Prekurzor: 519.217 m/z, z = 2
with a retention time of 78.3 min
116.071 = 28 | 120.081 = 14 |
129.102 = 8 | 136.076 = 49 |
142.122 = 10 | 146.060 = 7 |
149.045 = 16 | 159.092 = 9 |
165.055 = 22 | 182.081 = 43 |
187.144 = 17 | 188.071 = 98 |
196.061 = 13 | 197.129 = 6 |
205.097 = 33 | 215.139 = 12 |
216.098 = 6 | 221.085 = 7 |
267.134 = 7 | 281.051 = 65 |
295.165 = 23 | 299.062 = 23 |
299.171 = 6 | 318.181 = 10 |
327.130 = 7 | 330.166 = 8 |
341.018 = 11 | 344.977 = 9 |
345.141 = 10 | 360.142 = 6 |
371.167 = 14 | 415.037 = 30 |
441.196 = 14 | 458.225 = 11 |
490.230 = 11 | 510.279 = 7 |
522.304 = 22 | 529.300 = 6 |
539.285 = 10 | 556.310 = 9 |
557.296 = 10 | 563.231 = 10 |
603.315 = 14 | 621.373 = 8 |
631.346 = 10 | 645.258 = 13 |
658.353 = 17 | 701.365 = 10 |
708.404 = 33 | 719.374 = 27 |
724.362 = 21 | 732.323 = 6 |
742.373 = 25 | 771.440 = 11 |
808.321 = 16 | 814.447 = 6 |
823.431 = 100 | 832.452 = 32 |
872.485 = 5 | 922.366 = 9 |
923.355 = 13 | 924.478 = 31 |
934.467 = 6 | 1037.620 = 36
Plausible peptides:
#1 MPMPMGYNP (probable, 90%)
Modified residues: none; Elemental formula: C45H68N10O12S3; Calculated mass: 1036.4180 Da; Matched intensity: 10%; Bonds covered: 4 of 8; Protein match: Programmed cell death 6-interacting protein (PDCD6IP, Q8WUM4); Position in protein: 815-823; Stretches of unproven order: M1-M3, P4-G6
Annotated peaks:
116.07  y1+
136.08  imm(Y)
360.14  b3+
645.26  b6+
808.32  b7+
922.37  b8+

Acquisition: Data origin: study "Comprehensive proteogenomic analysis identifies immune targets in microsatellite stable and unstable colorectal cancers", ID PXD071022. Biological source: Homo sapiens. The peptides under study were measured in the absence of a protease digestion step. The instrument used was Orbitrap Ascend.